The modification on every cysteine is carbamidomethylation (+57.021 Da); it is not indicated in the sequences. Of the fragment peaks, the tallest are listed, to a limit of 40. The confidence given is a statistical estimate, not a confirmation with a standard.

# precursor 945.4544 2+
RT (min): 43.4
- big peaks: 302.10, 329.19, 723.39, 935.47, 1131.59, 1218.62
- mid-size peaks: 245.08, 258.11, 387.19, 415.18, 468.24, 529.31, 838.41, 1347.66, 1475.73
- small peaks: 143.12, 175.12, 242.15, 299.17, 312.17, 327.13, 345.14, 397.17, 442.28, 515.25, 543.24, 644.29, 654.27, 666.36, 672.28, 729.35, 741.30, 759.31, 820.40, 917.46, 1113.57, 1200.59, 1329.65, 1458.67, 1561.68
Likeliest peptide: DEGIQESPVPN[+0.9840]GHSLPGR
Posterior probability: 0.99
Next best: n/a
Mods: deamidation on N11 | Chemical formula: C79H124N24O30 | Mass error: +1.4 ppm | Bond coverage: 14 of 17 | From protein: Paired box protein Pax-5 (PAX5, Q02548) | Position in protein: 200-217 | Stretches of unproven order: D1-E2, P8-V9, P16-G17
What each peak is: 175.12 (y1), 242.15 (internal IQ), 245.08 (b2), 258.11 (internal QE), 299.17 (internal GIQ), 302.10 (b3), 312.17 (y3-17), 327.13 (internal QES-18), 329.19 (y3), 345.14 (internal QES), 387.19 (a4), 397.17 (b4-18), 415.18 (b4), 442.28 (y4), 468.24 (y9^2), 515.25 (a5), 529.31 (y5), 543.24 (b5), 644.29 (a6), 654.27 (b6-18), 666.36 (y6), 672.28 (b6), 723.39 (y7), 729.35 (y14-18^2), 741.30 (b7-18), 759.31 (b7), 820.40 (y8-18), 838.41 (y8), 917.46 (y9-18), 935.47 (y9), 1131.59 (y11), 1218.62 (y12), 1329.65 (y13-18), 1347.66 (y13), 1475.73 (y14)

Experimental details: The specimen is from Homo sapiens. Enzyme: trypsin. The fragmentation method was HCD.